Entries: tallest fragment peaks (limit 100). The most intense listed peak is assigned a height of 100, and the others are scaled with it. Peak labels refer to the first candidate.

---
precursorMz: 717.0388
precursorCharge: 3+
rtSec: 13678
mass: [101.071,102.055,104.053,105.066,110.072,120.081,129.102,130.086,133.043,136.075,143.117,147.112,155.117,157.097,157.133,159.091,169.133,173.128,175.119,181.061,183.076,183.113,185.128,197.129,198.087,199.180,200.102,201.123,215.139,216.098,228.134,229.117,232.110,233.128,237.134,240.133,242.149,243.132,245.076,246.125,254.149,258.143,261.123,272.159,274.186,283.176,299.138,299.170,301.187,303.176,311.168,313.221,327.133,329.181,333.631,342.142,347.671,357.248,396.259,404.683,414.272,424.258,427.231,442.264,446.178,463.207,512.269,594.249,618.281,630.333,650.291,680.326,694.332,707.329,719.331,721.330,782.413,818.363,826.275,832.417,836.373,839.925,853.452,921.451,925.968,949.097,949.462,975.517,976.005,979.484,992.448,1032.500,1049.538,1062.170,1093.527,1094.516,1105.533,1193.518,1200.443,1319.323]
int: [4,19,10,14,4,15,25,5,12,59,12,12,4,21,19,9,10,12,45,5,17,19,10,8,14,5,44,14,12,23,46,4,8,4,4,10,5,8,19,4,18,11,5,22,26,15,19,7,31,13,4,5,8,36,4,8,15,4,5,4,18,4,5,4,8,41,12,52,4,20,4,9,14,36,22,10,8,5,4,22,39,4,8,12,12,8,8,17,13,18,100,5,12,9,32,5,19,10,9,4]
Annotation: y1+ 175.119, y2+ 274.186, y8++ 512.269, y13++ 782.413, y14++ 839.925, y16++ 925.968, b2+ 200.102, b3+ 299.170, b2-NH3+ 183.076, b18-NH3++ 979.484, imm Q 101.071, imm E 102.055, imm F 120.081, imm Y 136.075
Possible sequences:
1. AQVTADAILQDGRFEYPVR 90%
Formula: C95H149N27O30
Calculated monoisotopic mass: 2148.0964 Da
Source protein: SCP domain-containing protein (TRIADDRAFT_17540, B3SDH8)
Position in protein: 32-50
Observed mass: 2148.095 Da
Likely interfering peptide: YYGGNQC[+57.0215]IDEIELMC[+57.0215]QR, charge 3, m/z 716.98; its peaks: y2+ 303.176, b2+ 327.133, y3+ 463.207, y4+ 594.249, y5+ 707.329, y6+ 836.373, y9+ 1193.518

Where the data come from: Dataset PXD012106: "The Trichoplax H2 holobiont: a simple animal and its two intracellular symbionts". This one is from Trichoplax sp. H2. Recorded for this sample: material: whole animals. Proteolysis: trypsin. Acquired on Q Exactive with HCD.